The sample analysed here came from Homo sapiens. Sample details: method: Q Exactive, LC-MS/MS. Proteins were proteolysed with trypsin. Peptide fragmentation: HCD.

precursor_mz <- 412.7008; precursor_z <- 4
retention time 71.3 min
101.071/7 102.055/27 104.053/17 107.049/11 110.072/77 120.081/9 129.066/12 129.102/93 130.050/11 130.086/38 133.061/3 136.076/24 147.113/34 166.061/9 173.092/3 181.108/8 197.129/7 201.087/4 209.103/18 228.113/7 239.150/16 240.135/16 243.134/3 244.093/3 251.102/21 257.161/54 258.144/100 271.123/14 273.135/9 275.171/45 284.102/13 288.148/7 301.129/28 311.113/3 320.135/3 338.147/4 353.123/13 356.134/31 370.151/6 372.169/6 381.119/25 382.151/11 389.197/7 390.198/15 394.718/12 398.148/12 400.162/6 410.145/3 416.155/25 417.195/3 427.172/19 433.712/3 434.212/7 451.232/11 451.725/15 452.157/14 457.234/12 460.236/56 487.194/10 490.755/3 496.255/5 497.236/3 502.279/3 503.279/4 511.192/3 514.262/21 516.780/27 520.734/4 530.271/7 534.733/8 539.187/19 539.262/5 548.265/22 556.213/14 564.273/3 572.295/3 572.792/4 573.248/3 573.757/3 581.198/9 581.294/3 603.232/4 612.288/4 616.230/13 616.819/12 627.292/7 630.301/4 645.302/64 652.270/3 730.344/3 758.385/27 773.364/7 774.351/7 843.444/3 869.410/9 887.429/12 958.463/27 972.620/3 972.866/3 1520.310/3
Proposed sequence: DYHAELMRELDQK
How sure: 0.99
Also possible: none close
PTMs: none | Formula: C70H110N20O24S | Calculated mass: 1646.7723 Da | Mass error: +1.1 ppm | Source protein: Dystonin (DST, Q03001)
Peak identities:
101.071: imm(Q)
102.055: imm(E)
104.053: imm(M)
110.072: imm(H)
129.102: y1-H2O
130.086: y1-NH3
136.076: imm(Y)
147.113: y1
173.092: int(AE-CO)
181.108: int(HA-CO)
201.087: int(AE)
209.103: int(HA)
243.134: int(EL)
244.093: int(DQ)
251.102: a2
257.161: y2-H2O
258.144: y2-NH3
273.135: int(YH-CO)
275.171: y2
288.148: int(MR)
301.129: int(YH)
320.135: int(HAE-H2O)
338.147: int(HAE)
372.169: int(YHA)
390.198: y3
394.718: y6^2
398.148: b3-H2O
416.155: b3
451.232: y7-H2O^2
451.725: y7-NH3^2
457.234: y11^3
460.236: y7^2
487.194: b4
503.279: y4
514.262: int(RELD)
516.780: y8^2
530.271: int(ELMR)
572.295: y9-H2O^2
572.792: y9-NH3^2
573.248: b9^2
581.294: y9^2
616.230: b5
616.819: y10^2